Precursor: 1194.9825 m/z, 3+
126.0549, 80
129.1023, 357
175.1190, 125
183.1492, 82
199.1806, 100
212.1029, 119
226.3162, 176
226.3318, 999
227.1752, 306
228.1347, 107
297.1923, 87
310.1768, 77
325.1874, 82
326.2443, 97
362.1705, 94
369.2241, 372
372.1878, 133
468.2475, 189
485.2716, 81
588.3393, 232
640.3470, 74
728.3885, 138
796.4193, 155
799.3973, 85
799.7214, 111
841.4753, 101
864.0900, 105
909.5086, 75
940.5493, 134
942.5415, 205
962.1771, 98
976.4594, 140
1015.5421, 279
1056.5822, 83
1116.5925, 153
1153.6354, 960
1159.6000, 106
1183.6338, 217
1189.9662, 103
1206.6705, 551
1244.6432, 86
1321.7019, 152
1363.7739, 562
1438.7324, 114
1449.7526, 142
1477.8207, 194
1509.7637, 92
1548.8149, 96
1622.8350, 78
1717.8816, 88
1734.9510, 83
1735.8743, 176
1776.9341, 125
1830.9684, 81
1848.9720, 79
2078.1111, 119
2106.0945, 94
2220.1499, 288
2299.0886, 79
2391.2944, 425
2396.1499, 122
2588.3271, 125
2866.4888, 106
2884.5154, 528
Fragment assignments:
- 1153.6354: y10
- 1363.7739: y12
- 369.2241: y3
- 2220.1499: b21
- 942.5415: y8
- 1477.8207: y13
- 1735.8743: b16
- 372.1878: internal SGLN
- 175.1190: y1
- 2078.1111: a20
- 2106.0945: b20
- 1717.8816: b16-H2O
- 1734.9510: y16
- 325.1874: internal LNP
- 1830.9684: b17-H2O
- 1848.9720: b17
Candidates, best first:
#1 KLLEGEETRFSTSGLSISGLNPLPNPSYLLPPR (fairly confident, 90%)
Backbone bonds with an ion: 8 of 32
Protein match: Alpha-internexin (Ina, P23565)
Protein positions: 398-430
Protein's organism: Rattus norvegicus
Measured neutral mass: 3581.926 Da
Order not fixed by the main ion series: K1-S16, S18-L20, P22-L23, P24-N25, P26-L30

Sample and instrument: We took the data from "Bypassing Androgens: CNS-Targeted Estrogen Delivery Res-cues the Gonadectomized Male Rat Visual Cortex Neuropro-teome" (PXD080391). Derived from Rattus norvegicus. The proteins underwent trypsin digestion. These spectra were measured on Orbitrap Exploris 480.